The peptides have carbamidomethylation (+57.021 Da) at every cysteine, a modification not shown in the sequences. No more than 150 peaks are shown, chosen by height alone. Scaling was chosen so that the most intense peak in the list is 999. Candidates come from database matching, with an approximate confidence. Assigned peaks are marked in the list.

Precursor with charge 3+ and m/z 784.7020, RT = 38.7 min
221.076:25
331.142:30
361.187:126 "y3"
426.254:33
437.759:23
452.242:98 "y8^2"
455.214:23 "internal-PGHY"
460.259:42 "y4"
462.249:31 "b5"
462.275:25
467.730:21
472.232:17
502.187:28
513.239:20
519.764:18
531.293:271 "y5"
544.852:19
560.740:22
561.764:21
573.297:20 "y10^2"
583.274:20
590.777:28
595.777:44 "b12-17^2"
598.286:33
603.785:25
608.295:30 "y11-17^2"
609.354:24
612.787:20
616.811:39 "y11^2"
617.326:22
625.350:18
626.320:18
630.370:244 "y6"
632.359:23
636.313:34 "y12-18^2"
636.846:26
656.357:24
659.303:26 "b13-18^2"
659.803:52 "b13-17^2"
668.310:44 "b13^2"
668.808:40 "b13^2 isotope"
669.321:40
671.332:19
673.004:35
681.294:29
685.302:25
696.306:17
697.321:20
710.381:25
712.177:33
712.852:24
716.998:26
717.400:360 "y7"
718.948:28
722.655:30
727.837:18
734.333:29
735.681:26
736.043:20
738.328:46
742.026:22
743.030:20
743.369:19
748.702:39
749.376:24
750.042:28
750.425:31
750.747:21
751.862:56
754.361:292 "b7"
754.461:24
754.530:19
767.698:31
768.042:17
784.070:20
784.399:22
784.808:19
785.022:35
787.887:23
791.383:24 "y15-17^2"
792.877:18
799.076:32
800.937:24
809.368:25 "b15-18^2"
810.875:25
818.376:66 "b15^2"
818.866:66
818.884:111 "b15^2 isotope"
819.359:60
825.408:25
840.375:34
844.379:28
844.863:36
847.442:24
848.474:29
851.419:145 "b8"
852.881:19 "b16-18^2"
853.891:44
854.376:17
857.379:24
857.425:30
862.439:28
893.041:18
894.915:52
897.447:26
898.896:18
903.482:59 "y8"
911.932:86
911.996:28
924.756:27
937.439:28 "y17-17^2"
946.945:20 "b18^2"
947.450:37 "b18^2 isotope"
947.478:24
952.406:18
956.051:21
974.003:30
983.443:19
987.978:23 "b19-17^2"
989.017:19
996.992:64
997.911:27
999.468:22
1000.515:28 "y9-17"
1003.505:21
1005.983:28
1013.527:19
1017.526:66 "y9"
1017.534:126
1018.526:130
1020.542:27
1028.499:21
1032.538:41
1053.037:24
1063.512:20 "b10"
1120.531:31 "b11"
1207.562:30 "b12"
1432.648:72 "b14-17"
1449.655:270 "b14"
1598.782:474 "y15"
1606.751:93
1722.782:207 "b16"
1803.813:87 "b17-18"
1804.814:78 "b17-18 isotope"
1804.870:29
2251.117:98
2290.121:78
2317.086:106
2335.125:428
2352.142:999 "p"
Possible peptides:
* IGPGHYEPPN(+0.98)GSQNWSVAVEGR | 0.95
Mods: deamidation on N10; Molecular formula: C103H150N30O34; Calculated mass: 2351.0931 Da; Error: -3.8 ppm; Bonds covered: 13 of 21; Measured neutral mass: 2351.084 Da

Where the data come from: The sample material stems from Arabidopsis thaliana. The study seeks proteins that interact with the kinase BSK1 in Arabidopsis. Sample details: material: seedlings; time: 10 days; extract: anti-GFP immunoprecipitation. Protein digestion was performed with trypsin. MS2 spectra: CID, acquired on timsTOF Pro.